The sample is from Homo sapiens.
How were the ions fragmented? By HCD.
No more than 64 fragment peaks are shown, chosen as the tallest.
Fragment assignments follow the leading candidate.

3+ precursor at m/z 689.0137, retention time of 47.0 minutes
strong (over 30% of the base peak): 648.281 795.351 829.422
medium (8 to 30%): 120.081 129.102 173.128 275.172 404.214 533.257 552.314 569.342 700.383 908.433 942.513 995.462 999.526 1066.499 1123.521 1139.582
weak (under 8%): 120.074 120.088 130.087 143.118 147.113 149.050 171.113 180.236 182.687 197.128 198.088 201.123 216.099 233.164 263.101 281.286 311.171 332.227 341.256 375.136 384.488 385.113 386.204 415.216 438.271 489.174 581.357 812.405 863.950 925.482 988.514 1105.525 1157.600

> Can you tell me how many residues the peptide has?
19 residues.

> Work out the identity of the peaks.
y1+ (147.113) | y3+ (275.172) | y4+ (404.214) | y5+ (533.257) | y6+ (648.281) | y7+ (795.351) | y8+ (908.433) | y9+ (995.462) | y10+ (1066.499) | y11+ (1123.521) | b3+ (341.256) | b5+ (569.342) | b6+ (700.383) | b7+ (829.422) | b7++ (415.216) | b8+ (942.513) | b9+ (999.526) | b11+ (1157.600) | y1-H2O+ (129.102) | y1-NH3+ (130.087) | y2-NH3+ (201.123) | y4-H2O+ (386.204) | y11-H2O+ (1105.525) | b4-NH3+ (438.271) | b5-NH3+ (552.314) | b7-NH3+ (812.405) | b8-NH3+ (925.482) | b11-H2O+ (1139.582) | internal IG-CO (143.118) | internal IG (171.113) | internal GAS-H2O (198.088) | internal GAS (216.099) | internal FD (263.101) | internal NME (375.136) | internal NNME (489.174) | imm(F) (120.081)

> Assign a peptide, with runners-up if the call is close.
KVLNNMEIGASLFDEEGAK
Confidence in the match: 99%

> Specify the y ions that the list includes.
y1, y3, y4, y5, y6, y7, y8, y9, y10 and y11.